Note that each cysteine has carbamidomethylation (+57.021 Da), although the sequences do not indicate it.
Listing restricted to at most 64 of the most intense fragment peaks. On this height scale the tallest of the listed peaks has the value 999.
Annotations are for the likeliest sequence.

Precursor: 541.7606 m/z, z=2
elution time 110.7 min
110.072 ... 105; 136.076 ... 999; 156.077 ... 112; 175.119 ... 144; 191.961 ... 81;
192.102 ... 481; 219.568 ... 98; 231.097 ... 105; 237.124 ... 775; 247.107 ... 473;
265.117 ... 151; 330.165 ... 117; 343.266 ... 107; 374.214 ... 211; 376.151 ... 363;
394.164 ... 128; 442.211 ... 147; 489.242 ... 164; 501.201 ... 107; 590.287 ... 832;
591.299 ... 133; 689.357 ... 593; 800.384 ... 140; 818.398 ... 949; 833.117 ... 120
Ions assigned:
175.119 → y1
374.214 → y3
489.242 → y4
590.287 → y5
689.357 → y6
818.398 → y7
265.117 → b2
394.164 → b3
800.384 → y7-18
247.107 → b2-18
376.151 → b3-18
237.124 → a2
231.097 → int. TE
330.165 → int. TEV
136.076 → immonium Y
Interpretation: YTEVTDAQR
How sure: 0.99
Not ruled out: none
Mods: none; Elemental formula: C45H71N13O18; Share of listed intensity explained: 80%; Protein match: Uridine diphosphate glucose pyrophosphatase NUDT14 (NUDT14, O95848); Residues: 157-165; Precursor neutral mass: 1081.507 Da

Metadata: The sample comes from Homo sapiens. Sample details: extract: multidrug inhibitor bead kinase enrichment; method: 2 m monolithic silica-C18 column, Q Exactive. Fragmentation used: HCD.